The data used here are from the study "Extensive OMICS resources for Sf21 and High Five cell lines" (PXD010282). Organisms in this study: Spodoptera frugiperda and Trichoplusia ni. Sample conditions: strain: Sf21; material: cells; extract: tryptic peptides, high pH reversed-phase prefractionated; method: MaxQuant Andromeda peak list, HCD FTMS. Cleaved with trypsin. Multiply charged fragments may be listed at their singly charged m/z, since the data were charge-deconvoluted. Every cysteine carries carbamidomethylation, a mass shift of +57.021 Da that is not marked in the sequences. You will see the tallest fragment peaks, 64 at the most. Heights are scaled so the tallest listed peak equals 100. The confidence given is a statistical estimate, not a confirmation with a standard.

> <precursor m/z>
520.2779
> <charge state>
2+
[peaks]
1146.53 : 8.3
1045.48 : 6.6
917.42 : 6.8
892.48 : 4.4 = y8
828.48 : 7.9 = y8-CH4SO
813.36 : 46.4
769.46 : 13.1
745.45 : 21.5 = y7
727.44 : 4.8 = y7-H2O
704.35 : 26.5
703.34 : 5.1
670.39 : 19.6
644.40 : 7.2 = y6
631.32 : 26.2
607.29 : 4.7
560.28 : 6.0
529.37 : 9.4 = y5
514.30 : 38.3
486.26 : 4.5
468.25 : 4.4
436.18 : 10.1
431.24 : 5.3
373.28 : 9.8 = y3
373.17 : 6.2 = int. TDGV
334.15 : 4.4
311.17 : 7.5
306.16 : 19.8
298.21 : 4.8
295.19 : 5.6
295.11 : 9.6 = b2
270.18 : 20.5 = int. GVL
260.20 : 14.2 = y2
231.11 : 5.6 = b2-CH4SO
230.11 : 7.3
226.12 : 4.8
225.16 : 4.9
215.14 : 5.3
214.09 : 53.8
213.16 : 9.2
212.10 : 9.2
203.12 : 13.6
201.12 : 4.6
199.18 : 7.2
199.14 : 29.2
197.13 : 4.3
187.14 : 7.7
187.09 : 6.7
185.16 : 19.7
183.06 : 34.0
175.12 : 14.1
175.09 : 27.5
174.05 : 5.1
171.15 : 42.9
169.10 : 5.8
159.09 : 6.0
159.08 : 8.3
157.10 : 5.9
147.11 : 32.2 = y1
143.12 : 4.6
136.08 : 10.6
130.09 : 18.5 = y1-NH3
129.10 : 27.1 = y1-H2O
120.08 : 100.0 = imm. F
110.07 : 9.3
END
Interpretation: FM(ox)TDGVLLK
ID confidence: firm, 99%
Other possibilities: none found
Chemical formula: C47H78N10O14S
Theoretical neutral mass: 1038.5420 Da
Share of listed intensity explained: 32%
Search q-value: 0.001
Order not fixed by the main ion series: G5-V6